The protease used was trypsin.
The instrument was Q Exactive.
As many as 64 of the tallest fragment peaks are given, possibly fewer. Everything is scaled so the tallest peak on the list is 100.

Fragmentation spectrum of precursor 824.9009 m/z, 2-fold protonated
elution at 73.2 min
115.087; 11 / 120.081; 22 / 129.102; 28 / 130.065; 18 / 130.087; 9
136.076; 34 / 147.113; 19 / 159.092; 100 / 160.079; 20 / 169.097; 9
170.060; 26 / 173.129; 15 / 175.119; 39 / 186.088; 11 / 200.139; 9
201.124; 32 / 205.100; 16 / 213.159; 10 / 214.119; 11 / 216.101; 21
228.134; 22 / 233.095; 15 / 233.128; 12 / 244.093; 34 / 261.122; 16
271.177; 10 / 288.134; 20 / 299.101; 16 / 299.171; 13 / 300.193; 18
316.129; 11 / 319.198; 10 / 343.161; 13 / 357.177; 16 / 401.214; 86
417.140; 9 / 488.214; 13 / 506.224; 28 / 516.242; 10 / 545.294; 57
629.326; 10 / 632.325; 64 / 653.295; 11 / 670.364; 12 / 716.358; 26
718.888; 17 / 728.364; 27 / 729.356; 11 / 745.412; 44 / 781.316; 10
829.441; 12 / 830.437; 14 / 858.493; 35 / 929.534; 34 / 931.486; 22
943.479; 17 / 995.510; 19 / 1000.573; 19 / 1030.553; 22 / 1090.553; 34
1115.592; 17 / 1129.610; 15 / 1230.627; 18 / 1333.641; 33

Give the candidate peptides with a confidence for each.
MTWDN(deam)AALLSPETAK
Match confidence: 0.99

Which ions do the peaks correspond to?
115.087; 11 ? / 120.081; 22 ? / 129.102; 28 y1-H2O / 130.065; 18 ? / 130.087; 9 y1-NH3
136.076; 34 ? / 147.113; 19 y1 / 159.092; 100 Imm-W / 160.079; 20 ? / 169.097; 9 ?
170.060; 26 ? / 173.129; 15 ? / 175.119; 39 ? / 186.088; 11 ? / 200.139; 9 y2-H2O
201.124; 32 y2-NH3 / 205.100; 16 a2 / 213.159; 10 ? / 214.119; 11 ? / 216.101; 21 ?
228.134; 22 ? / 233.095; 15 b2 / 233.128; 12 ? / 244.093; 34 ? / 261.122; 16 ?
271.177; 10 ? / 288.134; 20 ? / 299.101; 16 ? / 299.171; 13 ? / 300.193; 18 ?
316.129; 11 ? / 319.198; 10 y3 / 343.161; 13 ? / 357.177; 16 ? / 401.214; 86 ?
417.140; 9 internal WDN(deam) / 488.214; 13 ? / 506.224; 28 ? / 516.242; 10 ? / 545.294; 57 y5
629.326; 10 ? / 632.325; 64 y6 / 653.295; 11 ? / 670.364; 12 ? / 716.358; 26 ?
718.888; 17 ? / 728.364; 27 ? / 729.356; 11 ? / 745.412; 44 y7 / 781.316; 10 ?
829.441; 12 ? / 830.437; 14 ? / 858.493; 35 y8 / 929.534; 34 y9 / 931.486; 22 ?
943.479; 17 ? / 995.510; 19 ? / 1000.573; 19 y10 / 1030.553; 22 ? / 1090.553; 34 ?
1115.592; 17 y11 / 1129.610; 15 ? / 1230.627; 18 y12 / 1333.641; 33 ?

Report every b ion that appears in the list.
b2.